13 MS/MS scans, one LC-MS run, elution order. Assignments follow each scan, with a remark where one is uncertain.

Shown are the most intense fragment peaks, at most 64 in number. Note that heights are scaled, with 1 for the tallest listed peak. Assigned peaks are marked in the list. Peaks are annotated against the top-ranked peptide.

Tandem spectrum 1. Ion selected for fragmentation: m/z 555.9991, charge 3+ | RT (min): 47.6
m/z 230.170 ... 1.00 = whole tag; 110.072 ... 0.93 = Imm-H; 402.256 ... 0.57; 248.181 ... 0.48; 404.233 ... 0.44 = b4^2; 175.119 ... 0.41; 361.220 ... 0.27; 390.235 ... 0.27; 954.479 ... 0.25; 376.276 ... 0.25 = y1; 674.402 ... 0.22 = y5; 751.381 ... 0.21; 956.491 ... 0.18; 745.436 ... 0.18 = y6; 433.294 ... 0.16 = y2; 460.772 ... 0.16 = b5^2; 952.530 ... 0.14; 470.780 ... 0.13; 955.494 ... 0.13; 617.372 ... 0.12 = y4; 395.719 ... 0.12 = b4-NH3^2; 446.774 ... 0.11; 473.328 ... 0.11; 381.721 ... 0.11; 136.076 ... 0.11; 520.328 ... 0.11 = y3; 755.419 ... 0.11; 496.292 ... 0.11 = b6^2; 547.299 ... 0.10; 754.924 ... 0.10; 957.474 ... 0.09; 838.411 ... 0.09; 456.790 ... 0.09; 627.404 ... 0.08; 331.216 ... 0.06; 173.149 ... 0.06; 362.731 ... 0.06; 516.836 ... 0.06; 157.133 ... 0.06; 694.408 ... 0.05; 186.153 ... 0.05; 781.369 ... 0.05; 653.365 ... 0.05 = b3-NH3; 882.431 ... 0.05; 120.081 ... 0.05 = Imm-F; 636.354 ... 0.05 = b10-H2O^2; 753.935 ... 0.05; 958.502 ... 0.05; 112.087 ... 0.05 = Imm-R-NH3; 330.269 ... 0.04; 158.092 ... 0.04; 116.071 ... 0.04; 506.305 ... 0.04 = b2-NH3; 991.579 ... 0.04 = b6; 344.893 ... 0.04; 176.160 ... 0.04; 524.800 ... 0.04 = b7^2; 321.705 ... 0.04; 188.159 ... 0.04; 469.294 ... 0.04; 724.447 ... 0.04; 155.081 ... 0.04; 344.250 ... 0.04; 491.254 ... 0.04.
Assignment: (tmt)-RHFHLAGPSGK(tmt) at M+1
Estimated confidence: 99%

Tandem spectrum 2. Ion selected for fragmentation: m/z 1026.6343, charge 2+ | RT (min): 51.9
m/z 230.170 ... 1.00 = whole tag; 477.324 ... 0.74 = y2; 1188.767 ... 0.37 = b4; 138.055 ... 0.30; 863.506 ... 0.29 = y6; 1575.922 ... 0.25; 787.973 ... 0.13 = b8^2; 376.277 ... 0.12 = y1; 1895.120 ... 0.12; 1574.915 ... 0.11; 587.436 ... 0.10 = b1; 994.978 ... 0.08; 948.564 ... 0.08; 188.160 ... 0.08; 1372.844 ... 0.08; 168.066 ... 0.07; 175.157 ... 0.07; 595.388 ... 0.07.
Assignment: (tmt)-K(tmt)K(tmt)EDALSDTK(tmt) at M+1
Estimated confidence: 85%

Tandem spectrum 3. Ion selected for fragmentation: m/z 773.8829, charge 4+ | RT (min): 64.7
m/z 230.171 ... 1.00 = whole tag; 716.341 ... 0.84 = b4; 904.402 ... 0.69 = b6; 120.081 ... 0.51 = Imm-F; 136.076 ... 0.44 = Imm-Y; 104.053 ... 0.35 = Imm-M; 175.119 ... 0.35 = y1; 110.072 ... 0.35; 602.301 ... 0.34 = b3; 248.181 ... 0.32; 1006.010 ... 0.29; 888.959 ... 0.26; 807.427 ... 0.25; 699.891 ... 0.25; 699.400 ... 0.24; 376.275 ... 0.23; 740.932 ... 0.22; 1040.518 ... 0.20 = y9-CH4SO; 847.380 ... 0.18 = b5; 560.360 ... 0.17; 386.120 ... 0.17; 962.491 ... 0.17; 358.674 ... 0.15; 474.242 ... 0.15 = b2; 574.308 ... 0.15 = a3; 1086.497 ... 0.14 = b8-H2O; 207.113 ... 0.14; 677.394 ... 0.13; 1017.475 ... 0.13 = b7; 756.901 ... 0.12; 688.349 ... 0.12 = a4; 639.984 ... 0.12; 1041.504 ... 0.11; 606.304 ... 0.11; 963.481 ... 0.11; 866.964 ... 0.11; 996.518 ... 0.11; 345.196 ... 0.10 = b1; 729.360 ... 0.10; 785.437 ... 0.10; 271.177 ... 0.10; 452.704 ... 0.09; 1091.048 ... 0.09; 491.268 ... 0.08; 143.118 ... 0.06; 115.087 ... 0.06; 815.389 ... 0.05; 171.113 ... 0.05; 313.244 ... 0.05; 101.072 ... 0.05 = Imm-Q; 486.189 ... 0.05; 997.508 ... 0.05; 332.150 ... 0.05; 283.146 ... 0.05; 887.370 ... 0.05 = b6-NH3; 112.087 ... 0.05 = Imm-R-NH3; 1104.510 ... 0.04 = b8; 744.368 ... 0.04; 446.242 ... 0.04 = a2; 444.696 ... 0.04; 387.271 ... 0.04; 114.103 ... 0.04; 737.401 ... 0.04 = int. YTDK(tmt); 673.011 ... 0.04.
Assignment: (tmt)-DEQNMGLSFYTDK(tmt)PQATQEQM(ox)R at M+1
Estimated confidence: 85%
Other possibilities: (tmt)-DEQNMGLSFYTDK(tmt)P(ox)QATQEQMR at M+1 (confidence 5%)

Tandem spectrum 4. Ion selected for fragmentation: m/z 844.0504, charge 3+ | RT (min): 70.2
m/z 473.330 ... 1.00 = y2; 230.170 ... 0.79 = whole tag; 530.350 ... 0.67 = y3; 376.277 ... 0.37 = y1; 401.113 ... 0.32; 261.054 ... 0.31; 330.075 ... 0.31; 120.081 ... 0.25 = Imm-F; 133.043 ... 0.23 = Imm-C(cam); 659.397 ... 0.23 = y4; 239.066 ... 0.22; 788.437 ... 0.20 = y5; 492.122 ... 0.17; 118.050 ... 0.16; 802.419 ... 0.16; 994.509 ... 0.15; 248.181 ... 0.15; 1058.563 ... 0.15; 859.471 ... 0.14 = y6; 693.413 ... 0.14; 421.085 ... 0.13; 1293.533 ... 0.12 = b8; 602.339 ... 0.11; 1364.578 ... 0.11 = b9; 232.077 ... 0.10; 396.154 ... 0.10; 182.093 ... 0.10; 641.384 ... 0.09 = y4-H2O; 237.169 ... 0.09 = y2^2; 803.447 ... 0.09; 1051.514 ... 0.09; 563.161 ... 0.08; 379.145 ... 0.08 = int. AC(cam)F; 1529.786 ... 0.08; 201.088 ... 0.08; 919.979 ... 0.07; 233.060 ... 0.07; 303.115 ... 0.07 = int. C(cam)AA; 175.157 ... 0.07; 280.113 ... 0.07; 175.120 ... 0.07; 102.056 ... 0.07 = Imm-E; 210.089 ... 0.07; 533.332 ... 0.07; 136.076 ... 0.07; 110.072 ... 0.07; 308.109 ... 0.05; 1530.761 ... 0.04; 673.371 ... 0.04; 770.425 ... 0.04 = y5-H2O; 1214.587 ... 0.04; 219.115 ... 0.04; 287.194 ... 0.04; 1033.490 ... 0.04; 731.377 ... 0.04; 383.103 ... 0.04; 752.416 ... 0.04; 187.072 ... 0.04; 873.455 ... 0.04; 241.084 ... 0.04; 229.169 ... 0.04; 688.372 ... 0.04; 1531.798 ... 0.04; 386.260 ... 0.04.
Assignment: (tmt)-C(cam)C(cam)AAEDK(succ)EAC(cam)FAEEGPK(tmt)
Estimated confidence: 90%

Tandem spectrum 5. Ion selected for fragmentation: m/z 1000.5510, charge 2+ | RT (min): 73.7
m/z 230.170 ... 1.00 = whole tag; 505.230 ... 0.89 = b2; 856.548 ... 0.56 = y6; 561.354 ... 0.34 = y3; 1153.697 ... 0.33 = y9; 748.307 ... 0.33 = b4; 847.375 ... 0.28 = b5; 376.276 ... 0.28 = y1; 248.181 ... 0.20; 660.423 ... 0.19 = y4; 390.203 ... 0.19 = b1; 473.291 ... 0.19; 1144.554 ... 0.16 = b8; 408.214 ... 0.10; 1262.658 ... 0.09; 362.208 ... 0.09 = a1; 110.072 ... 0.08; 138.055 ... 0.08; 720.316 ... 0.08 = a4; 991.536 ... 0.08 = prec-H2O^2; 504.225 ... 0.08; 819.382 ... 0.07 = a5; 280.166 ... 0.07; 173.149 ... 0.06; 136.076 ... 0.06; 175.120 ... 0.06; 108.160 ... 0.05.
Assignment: (tmt)-C(cam)N(deam)NEVPTVPVVGQK(tmt)
Estimated confidence: 98%

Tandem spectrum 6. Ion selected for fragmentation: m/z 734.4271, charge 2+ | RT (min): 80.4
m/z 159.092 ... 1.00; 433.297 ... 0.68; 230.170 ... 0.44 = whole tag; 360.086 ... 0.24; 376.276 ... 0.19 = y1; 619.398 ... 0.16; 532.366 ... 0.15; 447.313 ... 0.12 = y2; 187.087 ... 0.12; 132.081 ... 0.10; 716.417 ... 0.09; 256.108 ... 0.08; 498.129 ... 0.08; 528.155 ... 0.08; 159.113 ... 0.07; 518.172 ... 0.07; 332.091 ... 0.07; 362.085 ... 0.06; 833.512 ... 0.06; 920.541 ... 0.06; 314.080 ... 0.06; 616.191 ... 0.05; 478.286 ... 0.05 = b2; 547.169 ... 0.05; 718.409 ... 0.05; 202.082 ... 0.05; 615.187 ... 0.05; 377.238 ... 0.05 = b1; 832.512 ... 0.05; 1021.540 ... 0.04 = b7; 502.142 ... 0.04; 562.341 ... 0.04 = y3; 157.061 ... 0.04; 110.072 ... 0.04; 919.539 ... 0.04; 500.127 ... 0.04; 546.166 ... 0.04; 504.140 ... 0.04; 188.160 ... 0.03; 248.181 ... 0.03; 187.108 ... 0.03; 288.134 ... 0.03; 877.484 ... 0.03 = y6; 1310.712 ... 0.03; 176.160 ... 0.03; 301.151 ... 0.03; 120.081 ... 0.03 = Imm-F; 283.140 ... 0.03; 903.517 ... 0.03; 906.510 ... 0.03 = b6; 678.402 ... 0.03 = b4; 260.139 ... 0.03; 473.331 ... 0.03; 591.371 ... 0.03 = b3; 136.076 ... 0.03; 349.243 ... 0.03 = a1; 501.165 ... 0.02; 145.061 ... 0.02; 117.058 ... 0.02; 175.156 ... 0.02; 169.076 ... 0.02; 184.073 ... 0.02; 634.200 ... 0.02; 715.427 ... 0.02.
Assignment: (tmt)-FTISIDN(deam)AK(tmt)
Estimated confidence: 90%

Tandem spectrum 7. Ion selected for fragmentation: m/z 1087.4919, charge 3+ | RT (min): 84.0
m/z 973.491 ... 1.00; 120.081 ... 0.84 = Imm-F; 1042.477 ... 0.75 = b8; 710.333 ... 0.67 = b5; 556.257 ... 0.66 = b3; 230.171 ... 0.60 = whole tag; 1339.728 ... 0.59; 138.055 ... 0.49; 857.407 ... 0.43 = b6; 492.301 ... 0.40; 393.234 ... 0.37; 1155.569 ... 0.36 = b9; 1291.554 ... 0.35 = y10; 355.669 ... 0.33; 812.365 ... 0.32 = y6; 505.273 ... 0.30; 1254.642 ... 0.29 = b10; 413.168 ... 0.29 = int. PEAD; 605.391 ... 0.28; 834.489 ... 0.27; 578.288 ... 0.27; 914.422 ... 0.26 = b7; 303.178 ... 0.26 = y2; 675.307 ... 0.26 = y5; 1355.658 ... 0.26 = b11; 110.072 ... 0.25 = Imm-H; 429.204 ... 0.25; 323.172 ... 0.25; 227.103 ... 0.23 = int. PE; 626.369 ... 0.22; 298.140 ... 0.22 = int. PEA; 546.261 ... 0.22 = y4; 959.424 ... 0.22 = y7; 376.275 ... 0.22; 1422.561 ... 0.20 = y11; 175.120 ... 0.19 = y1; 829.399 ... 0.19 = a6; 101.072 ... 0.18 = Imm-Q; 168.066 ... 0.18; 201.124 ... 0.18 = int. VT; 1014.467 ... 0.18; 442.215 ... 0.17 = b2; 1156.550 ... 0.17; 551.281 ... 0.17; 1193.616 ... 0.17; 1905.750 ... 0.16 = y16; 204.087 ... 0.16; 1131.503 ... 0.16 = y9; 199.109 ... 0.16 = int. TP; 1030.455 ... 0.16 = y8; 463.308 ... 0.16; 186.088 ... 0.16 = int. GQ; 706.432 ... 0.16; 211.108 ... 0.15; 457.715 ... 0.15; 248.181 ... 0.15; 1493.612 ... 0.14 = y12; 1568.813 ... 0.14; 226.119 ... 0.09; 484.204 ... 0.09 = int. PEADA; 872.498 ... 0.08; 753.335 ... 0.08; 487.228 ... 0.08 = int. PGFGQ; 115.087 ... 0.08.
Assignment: (tmt)-D(-h2o)DNPGFGQLVTPEADAMC(cam)TAFHENEQR
Estimated confidence: 45%
Other possibilities: (tmt)-DD(-h2o)NPGFGQLVTPEADAMC(cam)TAFHENEQR (confidence 45%)

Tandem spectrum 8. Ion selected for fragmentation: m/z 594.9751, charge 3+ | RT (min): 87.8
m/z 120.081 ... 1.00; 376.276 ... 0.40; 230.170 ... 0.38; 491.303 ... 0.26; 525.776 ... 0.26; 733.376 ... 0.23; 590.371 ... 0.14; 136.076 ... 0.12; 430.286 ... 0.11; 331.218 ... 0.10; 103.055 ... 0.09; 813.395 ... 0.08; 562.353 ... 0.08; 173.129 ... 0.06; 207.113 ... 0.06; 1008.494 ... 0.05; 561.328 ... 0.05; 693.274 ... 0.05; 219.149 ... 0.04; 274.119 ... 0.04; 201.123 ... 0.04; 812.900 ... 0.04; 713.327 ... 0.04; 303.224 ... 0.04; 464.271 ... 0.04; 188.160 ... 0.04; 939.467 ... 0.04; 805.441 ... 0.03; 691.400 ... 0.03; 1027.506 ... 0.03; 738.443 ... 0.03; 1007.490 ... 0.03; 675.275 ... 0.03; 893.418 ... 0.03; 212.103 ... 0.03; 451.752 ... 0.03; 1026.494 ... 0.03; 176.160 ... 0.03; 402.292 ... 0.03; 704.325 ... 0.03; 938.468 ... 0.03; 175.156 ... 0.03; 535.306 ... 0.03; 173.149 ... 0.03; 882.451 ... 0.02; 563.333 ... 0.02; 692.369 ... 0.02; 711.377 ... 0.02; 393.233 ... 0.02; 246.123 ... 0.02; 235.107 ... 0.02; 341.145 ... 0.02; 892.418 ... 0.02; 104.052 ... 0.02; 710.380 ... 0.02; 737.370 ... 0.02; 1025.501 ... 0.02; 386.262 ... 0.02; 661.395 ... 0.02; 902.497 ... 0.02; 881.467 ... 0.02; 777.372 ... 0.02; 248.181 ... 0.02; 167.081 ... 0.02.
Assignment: no peptide assigned

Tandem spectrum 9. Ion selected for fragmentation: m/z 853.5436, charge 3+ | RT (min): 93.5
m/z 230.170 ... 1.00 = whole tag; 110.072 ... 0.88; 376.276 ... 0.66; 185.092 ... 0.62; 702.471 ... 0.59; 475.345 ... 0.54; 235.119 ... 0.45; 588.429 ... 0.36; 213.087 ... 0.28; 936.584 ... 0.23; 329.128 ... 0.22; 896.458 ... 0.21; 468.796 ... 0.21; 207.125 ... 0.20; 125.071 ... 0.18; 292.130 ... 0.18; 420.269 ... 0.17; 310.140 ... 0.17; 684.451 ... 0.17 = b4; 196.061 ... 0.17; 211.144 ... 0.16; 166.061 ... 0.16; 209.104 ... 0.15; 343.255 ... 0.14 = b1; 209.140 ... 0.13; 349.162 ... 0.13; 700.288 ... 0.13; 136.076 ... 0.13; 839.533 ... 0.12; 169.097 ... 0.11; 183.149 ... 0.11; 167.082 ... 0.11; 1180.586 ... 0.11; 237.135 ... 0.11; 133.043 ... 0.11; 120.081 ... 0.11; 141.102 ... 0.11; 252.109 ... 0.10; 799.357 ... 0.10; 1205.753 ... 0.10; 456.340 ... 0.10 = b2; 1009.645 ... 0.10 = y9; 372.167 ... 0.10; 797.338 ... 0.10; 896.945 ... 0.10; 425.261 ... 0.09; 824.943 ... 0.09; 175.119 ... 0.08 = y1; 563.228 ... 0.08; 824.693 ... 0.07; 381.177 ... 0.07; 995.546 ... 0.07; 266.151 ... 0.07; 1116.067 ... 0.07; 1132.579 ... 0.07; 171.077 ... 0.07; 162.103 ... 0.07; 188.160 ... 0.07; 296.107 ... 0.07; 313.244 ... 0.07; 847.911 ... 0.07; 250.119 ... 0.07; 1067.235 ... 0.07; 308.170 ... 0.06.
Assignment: (tmt)-LIIN(deam)TPNK(tmt)PVPLPITVITR
Estimated confidence: 45%

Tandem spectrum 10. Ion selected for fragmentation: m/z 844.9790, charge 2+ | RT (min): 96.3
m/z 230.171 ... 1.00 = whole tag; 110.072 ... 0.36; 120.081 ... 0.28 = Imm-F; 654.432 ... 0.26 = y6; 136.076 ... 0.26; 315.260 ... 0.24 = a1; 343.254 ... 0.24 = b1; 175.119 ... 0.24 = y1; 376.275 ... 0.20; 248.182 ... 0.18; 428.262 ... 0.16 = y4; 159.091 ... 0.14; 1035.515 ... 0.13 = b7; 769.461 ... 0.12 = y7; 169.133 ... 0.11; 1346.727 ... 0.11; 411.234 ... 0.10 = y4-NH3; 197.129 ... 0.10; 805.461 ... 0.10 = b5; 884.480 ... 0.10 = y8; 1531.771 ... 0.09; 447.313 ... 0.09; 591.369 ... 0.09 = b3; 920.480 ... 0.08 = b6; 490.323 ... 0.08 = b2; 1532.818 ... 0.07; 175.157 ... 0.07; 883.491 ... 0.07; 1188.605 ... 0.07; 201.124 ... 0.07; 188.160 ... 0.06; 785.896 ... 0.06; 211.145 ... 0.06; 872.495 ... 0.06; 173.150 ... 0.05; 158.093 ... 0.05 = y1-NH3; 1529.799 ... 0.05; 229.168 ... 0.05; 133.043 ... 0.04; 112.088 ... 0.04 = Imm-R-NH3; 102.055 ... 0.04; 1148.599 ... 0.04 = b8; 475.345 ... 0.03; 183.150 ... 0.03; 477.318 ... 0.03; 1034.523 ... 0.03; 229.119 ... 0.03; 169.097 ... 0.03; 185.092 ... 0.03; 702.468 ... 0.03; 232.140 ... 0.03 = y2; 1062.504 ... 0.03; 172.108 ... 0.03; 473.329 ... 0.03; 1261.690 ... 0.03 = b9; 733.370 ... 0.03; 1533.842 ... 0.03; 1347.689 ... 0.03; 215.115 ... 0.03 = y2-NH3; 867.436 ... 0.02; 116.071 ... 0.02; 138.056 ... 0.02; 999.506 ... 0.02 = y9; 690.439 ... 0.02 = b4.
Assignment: (tmt)-IFTVDN(deam)DLLPVGR
Estimated confidence: 99%

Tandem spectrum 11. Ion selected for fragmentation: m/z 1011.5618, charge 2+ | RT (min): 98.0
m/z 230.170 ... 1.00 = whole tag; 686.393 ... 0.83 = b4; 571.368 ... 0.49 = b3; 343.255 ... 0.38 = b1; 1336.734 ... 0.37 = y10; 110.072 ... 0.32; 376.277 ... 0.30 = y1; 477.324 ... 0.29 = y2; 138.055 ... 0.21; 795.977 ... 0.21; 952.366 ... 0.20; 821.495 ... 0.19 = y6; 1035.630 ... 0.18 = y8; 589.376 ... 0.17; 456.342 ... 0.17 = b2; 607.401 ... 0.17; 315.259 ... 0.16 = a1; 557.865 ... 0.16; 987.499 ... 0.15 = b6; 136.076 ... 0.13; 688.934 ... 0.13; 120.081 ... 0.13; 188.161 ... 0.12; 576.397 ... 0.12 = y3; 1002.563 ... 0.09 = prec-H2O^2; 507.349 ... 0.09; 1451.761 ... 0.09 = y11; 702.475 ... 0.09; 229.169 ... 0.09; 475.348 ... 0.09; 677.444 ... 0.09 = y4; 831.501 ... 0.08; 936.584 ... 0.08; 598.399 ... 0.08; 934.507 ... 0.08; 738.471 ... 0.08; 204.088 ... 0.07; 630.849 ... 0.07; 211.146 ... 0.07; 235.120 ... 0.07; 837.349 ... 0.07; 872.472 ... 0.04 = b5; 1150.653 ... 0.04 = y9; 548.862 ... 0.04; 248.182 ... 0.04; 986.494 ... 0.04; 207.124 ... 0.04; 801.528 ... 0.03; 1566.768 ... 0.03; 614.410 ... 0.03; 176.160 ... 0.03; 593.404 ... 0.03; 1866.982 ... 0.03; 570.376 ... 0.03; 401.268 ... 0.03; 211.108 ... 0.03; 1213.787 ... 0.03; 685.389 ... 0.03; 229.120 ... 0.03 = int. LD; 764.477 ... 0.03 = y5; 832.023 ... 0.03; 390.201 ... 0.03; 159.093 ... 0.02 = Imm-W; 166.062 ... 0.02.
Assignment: (tmt)-LLDN(deam)WDTLGSTVTK(tmt)
Estimated confidence: 99%

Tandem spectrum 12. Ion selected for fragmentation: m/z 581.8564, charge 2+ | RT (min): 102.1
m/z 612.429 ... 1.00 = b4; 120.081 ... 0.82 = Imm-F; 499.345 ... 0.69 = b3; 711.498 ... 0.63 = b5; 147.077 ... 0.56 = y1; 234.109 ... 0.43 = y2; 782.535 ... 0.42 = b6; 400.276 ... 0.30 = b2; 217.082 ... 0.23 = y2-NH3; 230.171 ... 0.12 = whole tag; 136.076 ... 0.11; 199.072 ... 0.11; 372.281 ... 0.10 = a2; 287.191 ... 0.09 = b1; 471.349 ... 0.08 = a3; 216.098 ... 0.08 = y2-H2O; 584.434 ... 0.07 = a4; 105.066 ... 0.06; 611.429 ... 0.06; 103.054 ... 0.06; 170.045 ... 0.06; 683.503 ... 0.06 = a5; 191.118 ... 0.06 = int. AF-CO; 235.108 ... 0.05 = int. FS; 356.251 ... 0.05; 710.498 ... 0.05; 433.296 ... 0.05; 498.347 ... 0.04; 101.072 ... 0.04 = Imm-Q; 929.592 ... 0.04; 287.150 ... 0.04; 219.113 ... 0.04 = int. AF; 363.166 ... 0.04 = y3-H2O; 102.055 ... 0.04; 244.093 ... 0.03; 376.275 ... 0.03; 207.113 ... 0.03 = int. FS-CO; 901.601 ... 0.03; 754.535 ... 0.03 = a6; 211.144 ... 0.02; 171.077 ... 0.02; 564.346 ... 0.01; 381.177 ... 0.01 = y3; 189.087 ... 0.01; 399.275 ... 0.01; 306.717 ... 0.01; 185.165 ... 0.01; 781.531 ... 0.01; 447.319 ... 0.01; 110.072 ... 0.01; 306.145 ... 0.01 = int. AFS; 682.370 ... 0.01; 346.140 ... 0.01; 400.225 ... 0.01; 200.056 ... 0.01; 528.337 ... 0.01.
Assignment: (tmt)-GLVLVAFSQ
Estimated confidence: 99%

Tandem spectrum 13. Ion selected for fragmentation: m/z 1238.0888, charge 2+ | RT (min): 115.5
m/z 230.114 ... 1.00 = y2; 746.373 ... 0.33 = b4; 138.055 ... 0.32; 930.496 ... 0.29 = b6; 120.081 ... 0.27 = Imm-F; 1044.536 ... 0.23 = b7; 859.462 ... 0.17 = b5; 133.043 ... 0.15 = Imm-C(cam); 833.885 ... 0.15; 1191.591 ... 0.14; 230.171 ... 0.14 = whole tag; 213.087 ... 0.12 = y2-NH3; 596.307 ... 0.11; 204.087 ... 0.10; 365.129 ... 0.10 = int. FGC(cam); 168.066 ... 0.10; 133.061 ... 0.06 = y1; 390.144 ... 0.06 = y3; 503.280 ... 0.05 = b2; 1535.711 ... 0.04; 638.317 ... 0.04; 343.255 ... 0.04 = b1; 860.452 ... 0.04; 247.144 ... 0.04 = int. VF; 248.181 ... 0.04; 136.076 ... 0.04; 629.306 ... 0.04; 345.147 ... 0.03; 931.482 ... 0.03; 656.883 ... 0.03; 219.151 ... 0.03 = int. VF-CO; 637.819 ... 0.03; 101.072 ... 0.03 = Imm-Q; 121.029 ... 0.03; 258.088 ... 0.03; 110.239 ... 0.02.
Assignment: (tmt)-LC(cam)QDLANFTENM(ox)VVFGC(cam)PN at M+1
Estimated confidence: 85%

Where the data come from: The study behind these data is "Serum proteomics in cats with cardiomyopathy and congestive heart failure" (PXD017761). The specimen is from Felis catus. Recorded for this sample: material: serum. Digestion was done with trypsin. Acquisition was done on Q Exactive.